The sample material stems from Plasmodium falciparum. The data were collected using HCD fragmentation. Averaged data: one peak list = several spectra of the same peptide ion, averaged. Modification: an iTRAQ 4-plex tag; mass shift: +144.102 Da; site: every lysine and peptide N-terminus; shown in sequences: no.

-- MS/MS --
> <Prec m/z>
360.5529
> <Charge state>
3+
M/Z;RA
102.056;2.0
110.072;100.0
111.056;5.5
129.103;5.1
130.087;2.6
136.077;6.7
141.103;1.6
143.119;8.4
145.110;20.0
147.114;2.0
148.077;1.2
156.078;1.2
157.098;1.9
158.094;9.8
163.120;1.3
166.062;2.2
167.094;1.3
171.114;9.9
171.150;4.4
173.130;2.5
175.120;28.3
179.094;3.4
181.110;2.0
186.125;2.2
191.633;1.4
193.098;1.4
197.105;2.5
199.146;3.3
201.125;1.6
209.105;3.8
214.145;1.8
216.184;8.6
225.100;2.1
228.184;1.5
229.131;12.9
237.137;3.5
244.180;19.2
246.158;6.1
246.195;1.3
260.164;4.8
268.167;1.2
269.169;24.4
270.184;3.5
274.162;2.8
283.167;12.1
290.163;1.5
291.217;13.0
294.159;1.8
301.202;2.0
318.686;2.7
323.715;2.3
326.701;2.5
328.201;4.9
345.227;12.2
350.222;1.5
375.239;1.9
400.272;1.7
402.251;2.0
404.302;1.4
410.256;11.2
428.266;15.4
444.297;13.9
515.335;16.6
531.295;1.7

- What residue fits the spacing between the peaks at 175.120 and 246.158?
  A difference of 71.038 is observed; it matches alanine (A), residue mass 71.037.

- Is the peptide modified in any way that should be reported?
  No, none to report.

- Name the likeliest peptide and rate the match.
  VPSHAVVAR - near certain

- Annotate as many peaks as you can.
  [(110.07, "H immonium"), (143.12, "int(AV-28)"), (145.11, "whole tag"), (158.09, "y1-17"), (171.11, "int(AV)"), (171.15, "int(VV-28)"), (175.12, "y1"), (181.11, "int(HA-28)"), (197.11, "int(SH-28)"), (199.15, "int(VV)"), (209.11, "int(HA)"), (216.18, "a1"), (225.10, "int(SH)"), (229.13, "y2-17"), (244.18, "b1"), (246.16, "y2"), (270.18, "int(AVV)"), (274.16, "b4-18^2"), (283.17, "b4^2"), (318.69, "b5^2"), (326.70, "y6^2"), (328.20, "y3-17"), (345.23, "y3"), (400.27, "a3"), (410.26, "b3-18"), (428.27, "b3"), (444.30, "y4"), (515.34, "y5")]

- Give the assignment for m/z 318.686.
  Ion b5^2 is the peak at m/z 318.686: the first 5 residues (VPSHA), charge 2+.

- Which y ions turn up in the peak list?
  y1, y2, y3, y4, y5 and y6.

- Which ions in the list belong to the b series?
  b1, b3, b4 and b5.